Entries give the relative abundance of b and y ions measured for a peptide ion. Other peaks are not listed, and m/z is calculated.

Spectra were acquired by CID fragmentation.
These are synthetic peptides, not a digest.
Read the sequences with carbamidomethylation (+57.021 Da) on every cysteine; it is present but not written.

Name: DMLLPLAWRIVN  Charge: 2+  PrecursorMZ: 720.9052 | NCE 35
360.159	463	b3
379.719	1	y6²⁺
436.261	1	y7²⁺
501.314	124	y4
541.329	2	y9²⁺
570.296	14	b5
654.878	161	b11²⁺
683.380	29	b6
687.394	214	y5
754.417	169	b7
758.431	98	y6
871.515	28	y7
940.496	100	b8
968.568	999	y8
1081.652	94	y9
1096.597	78	b9
1194.736	15	y10
1209.681	162	b10
1308.750	72	b11

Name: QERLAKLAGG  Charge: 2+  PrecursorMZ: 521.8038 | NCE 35
204.098	127	y3
223.142	23	y5²⁺
258.108	34	b2
299.669	101	b5²⁺
315.203	15	y7²⁺
317.182	95	y4
363.716	128	b6²⁺
393.253	179	y8²⁺
414.210	186	b3
420.259	640	b7²⁺
445.277	163	y5
455.777	877	b8²⁺
484.288	999	b9²⁺
516.314	111	y6
527.294	43	b4
598.331	306	b5
629.398	60	y7
726.426	432	b6
785.499	58	y8
839.510	288	b7
910.547	18	b8
914.542	12	y9
967.568	2	b9

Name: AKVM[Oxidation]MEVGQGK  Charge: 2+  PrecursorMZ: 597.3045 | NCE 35
200.139	264	b2
204.134	121	y2
289.145	6	b5²⁺
299.208	193	b3
309.166	6	y6²⁺
332.193	47	y3
389.214	460	y4
403.201	71	b7²⁺
446.243	144	b4
448.204	10	y8²⁺
488.283	367	y5
495.741	44	b9²⁺
497.738	123	y9²⁺
524.252	20	b10²⁺
561.786	180	y10²⁺
577.284	123	b5
617.325	237	y6
706.326	205	b6
748.366	608	y7
805.395	277	b7
862.416	58	b8
895.401	644	y8
990.475	240	b9
994.470	999	y9
1047.496	90	b10
1122.565	7	y10

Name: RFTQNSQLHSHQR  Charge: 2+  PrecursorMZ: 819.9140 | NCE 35
303.178	26	y2
304.177	55	b2
389.209	200	y6²⁺
405.224	632	b3
431.712	63	b7²⁺
440.236	171	y3
453.239	91	y7²⁺
488.254	297	b8²⁺
527.268	18	y4
533.283	999	b4
600.299	213	b10²⁺
617.805	112	y10²⁺
647.326	490	b5
664.327	629	y5
668.329	162	y11²⁺
734.358	186	b6
741.863	329	y12²⁺
777.411	330	y6
862.417	66	b7
905.470	101	y7
975.501	200	b8
992.502	401	y8
1106.545	409	y9
1112.560	20	b9
1199.592	73	b10
1234.604	209	y10
1335.651	67	y11
1464.709	27	b12
1482.720	96	y12

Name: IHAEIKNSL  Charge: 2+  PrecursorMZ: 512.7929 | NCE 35
219.134	21	y2
226.119	1	b4²⁺
251.150	637	b2
282.661	1	b5²⁺
287.682	1	y5²⁺
322.187	159	b3
333.177	22	y3
346.708	15	b6²⁺
352.203	1	y6²⁺
403.730	24	b7²⁺
447.246	162	b8²⁺
451.230	109	b4
456.251	758	y8²⁺
461.272	107	y4
564.314	121	b5
574.356	142	y5
692.409	61	b6
703.398	153	y6
774.436	999	y7
806.452	24	b7
893.484	8	b8
911.495	14	y8

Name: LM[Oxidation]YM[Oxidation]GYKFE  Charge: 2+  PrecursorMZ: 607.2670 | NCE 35
261.127	157	b2
295.129	279	y2
322.158	1	y5²⁺
423.224	341	y3
424.190	153	b3
460.206	19	b7²⁺
477.207	94	y7²⁺
533.740	250	b8²⁺
550.725	123	y8²⁺
571.225	122	b4
586.287	53	y4
628.247	27	b5
643.309	249	y5
790.344	165	y6
791.310	436	b6
919.405	293	b7
953.407	999	y7
1066.474	139	b8
1100.443	31	y8

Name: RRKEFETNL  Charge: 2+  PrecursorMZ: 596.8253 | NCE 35
246.145	36	y2
285.677	63	b4²⁺
313.210	117	b2
347.193	62	y3
359.211	30	b5²⁺
423.733	999	b6²⁺
441.304	456	b3
474.257	115	b7²⁺
476.235	18	y4
570.347	169	b4
623.304	67	y5
717.415	31	b5
752.346	21	y6
846.458	60	b6
880.441	121	y7
947.506	5	b7
1036.542	46	y8
1061.549	3	b8